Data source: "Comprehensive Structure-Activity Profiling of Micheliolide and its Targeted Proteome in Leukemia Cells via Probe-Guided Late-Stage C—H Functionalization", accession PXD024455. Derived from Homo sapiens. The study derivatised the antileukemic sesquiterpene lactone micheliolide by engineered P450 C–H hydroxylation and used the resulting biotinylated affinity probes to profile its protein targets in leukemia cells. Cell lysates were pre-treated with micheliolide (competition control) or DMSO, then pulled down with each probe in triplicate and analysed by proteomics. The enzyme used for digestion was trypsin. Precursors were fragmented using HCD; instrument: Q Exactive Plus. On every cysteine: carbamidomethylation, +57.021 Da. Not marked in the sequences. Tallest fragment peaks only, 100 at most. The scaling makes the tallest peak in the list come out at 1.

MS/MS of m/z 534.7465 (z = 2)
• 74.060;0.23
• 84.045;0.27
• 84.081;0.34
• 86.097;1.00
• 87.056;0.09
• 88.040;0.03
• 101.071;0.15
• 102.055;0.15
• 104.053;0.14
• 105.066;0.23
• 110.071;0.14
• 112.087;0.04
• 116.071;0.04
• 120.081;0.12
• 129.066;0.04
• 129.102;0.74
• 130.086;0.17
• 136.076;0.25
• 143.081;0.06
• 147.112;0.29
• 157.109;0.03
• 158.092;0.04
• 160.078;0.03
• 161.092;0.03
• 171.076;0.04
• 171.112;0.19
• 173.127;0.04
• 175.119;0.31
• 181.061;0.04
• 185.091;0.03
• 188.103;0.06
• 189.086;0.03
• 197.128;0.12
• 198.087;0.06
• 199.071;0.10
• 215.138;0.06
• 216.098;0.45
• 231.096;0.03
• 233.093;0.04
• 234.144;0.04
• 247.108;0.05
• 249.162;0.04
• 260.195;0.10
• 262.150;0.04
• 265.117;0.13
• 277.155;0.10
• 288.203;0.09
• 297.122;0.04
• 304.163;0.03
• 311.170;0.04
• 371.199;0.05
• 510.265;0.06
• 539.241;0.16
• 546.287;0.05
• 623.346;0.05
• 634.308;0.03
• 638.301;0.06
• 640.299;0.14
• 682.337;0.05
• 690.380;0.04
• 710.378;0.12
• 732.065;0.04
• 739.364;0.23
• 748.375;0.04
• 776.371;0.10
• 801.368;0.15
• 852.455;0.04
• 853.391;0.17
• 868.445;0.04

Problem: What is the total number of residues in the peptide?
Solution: It has 9 residues.

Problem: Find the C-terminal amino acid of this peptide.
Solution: Arginine, R.

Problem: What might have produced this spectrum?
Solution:
1) SQNTVFCGR [0.99]

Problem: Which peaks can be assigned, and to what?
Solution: 74.060 immonium T, 84.045 immonium Q-NH3, 87.056 immonium N, 101.071 immonium Q, 112.087 immonium R-NH3, 120.081 immonium F, 157.109 y1-H2O, 158.092 y1-NH3, 175.119 y1, 188.103 a2, 198.087 b2-H2O, 199.071 b2-NH3, 216.098 b2, 539.241 y4, 638.301 y5, 739.364 y6, 853.391 y7

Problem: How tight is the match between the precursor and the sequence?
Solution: The theoretical m/z is 534.7482, which gives an error of -3.2 ppm.